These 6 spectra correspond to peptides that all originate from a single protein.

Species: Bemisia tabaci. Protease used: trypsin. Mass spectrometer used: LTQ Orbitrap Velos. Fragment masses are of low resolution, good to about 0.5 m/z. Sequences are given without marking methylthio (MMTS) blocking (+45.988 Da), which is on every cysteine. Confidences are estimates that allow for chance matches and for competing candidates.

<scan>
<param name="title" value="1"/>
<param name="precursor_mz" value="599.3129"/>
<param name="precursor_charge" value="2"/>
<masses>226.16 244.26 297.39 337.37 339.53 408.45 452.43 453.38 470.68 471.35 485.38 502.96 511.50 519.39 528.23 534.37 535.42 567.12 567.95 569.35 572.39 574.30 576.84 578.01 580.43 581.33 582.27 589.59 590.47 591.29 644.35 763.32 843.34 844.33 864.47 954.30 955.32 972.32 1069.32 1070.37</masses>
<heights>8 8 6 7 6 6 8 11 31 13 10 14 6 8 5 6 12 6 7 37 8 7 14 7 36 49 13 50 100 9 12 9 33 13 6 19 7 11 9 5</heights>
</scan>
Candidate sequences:
#1 KPEPGDATSAPK, probability 90%
Peak assignments:
226.16: b2+
244.26: y2+
502.96: y5+
535.42: y11++
574.30: y6+
590.47: parent-H2O++
843.34: y9+
844.33: y9+ isotope
954.30: b10+
972.32: y10+
1069.32: y11+
1070.37: y11+ isotope

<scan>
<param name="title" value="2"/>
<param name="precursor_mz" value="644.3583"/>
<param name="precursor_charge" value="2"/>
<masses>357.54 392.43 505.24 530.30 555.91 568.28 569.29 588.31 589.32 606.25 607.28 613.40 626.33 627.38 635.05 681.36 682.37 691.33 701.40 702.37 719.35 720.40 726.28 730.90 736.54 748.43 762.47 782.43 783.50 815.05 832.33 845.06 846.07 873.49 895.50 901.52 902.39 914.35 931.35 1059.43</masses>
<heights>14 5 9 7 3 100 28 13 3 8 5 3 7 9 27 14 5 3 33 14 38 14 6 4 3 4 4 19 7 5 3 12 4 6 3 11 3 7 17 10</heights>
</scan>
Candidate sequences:
#1 VEWFVNGVPIK, probability 98%
Peak assignments:
530.30: y9++
627.38: y6+
635.05: parent-H2O++
726.28: y7+
832.33: b7+
873.49: y8+
914.35: b8-NH3+
931.35: b8+
1059.43: y9+

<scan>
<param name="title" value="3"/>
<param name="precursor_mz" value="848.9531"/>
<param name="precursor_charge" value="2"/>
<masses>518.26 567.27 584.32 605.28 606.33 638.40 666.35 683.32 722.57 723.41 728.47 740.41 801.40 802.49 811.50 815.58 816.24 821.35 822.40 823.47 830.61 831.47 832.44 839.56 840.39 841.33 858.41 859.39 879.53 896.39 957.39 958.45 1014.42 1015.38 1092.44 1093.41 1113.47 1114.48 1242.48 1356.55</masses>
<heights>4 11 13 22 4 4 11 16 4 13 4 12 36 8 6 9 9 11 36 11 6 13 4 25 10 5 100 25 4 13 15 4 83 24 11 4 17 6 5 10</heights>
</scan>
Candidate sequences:
#1 VAAVNEVGVGPVSQNTR, probability 99%
Peak assignments:
518.26: y4+
567.27: b6-NH3+
584.32: b6+
605.28: y5+
606.33: y5+ isotope
666.35: b7-NH3+
683.32: b7+
723.41: b8-NH3+
728.47: y14++
740.41: b8+
801.40: y7+
802.49: y7+ isotope
811.50: a9+
821.35: b9-H2O+
822.40: b9-NH3+
823.47: b9-NH3+ isotope
858.41: y8+
859.39: y8+ isotope
879.53: b10-NH3+
896.39: b10+
957.39: y9+
958.45: y9+ isotope
1014.42: y10+
1015.38: y10+ isotope
1092.44: b12+
1093.41: b12+ isotope
1113.47: y11+
1114.48: y11+ isotope
1242.48: y12+
1356.55: y13+

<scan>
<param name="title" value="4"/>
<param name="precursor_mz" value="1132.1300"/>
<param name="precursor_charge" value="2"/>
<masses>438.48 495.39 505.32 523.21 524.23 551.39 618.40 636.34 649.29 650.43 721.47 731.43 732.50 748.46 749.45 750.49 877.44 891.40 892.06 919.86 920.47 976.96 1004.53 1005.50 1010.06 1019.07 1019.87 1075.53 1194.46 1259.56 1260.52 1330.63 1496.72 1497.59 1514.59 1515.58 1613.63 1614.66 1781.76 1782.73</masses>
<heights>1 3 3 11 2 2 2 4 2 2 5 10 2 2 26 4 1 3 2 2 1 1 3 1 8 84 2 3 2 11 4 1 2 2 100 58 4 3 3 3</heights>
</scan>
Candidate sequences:
#1 ILPTGPAVPSAPTALEVTNISSK, probability 99%
Peak assignments:
721.47: a8+
731.43: b8-H2O+
732.50: b8-H2O+ isotope
749.45: b8+
750.49: b8+ isotope
891.40: y18++
1004.53: b11+
1005.50: b11+ isotope
1010.06: y21-H2O++
1019.07: y21++
1075.53: y22++
1259.56: y12+
1260.52: y12+ isotope
1514.59: y15+
1613.63: y16+
1781.76: y18+
1782.73: y18+ isotope

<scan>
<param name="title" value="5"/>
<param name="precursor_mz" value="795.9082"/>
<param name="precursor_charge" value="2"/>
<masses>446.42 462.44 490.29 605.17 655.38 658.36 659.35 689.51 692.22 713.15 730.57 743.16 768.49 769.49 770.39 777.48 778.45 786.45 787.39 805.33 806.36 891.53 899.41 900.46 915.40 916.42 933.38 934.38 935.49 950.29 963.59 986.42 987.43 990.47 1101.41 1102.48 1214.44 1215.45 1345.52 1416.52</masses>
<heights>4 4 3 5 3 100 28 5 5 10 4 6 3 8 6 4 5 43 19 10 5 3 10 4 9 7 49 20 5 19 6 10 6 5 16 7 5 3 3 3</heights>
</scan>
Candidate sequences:
#1 GGVYLDSLQPDSLAR, probability 99%
Peak assignments:
490.29: b5+
605.17: b6+
658.36: y6+
659.35: y6+ isotope
689.51: y12++
692.22: b7+
786.45: y7+
787.39: y7+ isotope
805.33: b8+
806.36: b8+ isotope
899.41: y8+
900.46: y8+ isotope
915.40: b9-H2O+
933.38: b9+
934.38: b9+ isotope
986.42: y9+
987.43: y9+ isotope
1101.41: y10+
1102.48: y10+ isotope
1214.44: b12-H2O+
1345.52: b13+
1416.52: b14+

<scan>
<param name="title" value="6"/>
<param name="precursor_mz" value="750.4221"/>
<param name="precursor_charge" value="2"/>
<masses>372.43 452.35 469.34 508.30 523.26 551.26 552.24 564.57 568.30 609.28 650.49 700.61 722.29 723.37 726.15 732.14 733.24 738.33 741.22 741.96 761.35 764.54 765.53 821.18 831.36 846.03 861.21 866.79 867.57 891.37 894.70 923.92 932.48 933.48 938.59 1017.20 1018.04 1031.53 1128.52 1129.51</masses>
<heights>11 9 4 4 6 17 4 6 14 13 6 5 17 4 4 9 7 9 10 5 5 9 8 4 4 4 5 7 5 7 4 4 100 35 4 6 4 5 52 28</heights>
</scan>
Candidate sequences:
#1 VTGNPVPIITWFR, probability 99%
Peak assignments:
372.43: b4+
452.35: b5-NH3+
469.34: b5+
508.30: y3+
551.26: b6-NH3+
552.24: b6-NH3+ isotope
568.30: b6+
609.28: y4+
650.49: y11++
722.29: y5+
723.37: y5+ isotope
741.22: parent-H2O++
761.35: b8-NH3+
891.37: b9+
932.48: y7+
933.48: y7+ isotope
1031.53: y8+
1128.52: y9+
1129.51: y9+ isotope

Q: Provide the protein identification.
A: non-specific serine/threonine protein kinase (BEMITA_LOCUS3582, A0A9P0G4C6).